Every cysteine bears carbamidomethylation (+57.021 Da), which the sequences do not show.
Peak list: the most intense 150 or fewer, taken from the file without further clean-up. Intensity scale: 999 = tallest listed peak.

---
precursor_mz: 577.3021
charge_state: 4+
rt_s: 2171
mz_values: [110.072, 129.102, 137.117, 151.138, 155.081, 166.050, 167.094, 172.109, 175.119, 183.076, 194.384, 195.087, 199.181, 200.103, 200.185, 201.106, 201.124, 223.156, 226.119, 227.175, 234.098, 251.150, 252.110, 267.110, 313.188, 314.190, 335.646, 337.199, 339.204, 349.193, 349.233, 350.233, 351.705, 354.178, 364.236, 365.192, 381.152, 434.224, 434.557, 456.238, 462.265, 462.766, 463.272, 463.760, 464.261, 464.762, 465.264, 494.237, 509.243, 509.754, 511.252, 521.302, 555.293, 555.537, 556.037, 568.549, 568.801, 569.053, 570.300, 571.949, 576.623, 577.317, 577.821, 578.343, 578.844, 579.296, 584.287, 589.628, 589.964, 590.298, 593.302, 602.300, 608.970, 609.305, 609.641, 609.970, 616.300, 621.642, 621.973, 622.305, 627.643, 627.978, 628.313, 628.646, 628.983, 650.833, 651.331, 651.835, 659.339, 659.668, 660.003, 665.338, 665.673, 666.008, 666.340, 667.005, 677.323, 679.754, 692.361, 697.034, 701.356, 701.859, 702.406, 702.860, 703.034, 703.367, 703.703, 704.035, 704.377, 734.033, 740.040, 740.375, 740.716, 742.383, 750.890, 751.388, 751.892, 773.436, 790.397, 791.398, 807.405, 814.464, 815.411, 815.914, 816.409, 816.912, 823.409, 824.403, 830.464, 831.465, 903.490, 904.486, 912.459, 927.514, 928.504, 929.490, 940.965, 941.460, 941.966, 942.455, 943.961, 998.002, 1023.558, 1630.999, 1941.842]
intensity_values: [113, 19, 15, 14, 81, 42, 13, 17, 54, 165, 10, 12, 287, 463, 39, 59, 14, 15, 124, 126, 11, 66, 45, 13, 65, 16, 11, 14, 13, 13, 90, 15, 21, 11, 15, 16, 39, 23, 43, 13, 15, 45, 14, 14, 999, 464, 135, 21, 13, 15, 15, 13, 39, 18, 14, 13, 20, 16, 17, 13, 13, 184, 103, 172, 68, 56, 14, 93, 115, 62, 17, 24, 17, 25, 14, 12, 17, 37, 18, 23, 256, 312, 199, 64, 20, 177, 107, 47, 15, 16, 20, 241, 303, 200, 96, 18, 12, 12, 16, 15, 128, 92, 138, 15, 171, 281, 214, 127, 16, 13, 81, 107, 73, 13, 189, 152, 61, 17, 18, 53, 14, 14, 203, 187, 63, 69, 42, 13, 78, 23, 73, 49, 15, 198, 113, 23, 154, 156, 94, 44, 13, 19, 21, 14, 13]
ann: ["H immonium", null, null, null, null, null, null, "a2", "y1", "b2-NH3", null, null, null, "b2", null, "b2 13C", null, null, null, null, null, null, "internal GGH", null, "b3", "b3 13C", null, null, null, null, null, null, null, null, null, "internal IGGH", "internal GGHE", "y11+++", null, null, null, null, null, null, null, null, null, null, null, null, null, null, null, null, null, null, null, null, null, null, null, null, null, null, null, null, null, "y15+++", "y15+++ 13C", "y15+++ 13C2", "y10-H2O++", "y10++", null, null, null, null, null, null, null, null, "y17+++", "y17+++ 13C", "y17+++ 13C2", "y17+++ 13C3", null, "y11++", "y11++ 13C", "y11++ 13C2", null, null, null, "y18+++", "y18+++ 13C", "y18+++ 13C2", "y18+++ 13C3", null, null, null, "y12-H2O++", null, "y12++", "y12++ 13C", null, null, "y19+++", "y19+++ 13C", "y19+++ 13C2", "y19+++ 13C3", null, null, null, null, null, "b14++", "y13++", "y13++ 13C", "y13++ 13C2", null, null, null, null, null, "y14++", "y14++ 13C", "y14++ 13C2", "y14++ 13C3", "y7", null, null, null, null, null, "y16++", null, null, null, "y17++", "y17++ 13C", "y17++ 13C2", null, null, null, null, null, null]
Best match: AQIIGGHEVTPHSRPYMASVR
Reliability: firm
PTMs: none
Share of listed intensity explained: 53%
Bonds covered: 12 of 20
Species: Homo sapiens
Observed mass: 2305.179 Da
Residues whose order the peaks leave open: A1-Q2, H12-R14, P15-V20

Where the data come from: Sample: Homo sapiens. Sample conditions: extract: whole proteome; method: triplex SILAC (light/medium/heavy), basic reversed-phase fractionation, Q Exactive; silac mix: light DMSO, medium lenalidomide 1 uM, heavy lenalidomide 10 uM; fraction: 07. Fragmentation method: HCD.